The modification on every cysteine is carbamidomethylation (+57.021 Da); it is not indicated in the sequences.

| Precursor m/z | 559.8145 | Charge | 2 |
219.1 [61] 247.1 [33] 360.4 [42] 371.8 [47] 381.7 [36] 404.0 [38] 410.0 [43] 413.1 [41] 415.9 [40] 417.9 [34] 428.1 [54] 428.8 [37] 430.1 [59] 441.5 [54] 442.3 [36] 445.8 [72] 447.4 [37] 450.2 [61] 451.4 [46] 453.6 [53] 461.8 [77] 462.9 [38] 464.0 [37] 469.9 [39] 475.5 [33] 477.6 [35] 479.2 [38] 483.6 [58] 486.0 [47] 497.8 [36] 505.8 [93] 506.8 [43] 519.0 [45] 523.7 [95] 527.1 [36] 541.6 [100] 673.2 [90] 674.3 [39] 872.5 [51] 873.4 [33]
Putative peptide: FVAKPTAEQK
Chance of being right: 98%
PTMs: none; Molecular formula: C51H83N13O15; Bonds covered: 3 of 9; Precursor neutral mass: 1117.614 Da
Identified fragments: y3 404.0; y6 673.2; y8 872.5; b2 247.1; a2 219.1; y6 isotope 674.3; y8 isotope 873.4

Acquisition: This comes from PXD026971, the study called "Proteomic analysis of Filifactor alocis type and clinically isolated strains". The biological source of the sample is Filifactor alocis. The sample: material: cells; medium: fastidious anaerobe agar; time: 3 days; extract: tryptic digest (PreOmics iST). The peptides come from proteins digested with trypsin. Spectra from Orbitrap Fusion, fragmentation method HCD. Fragment m/z values are accurate only to about 0.5.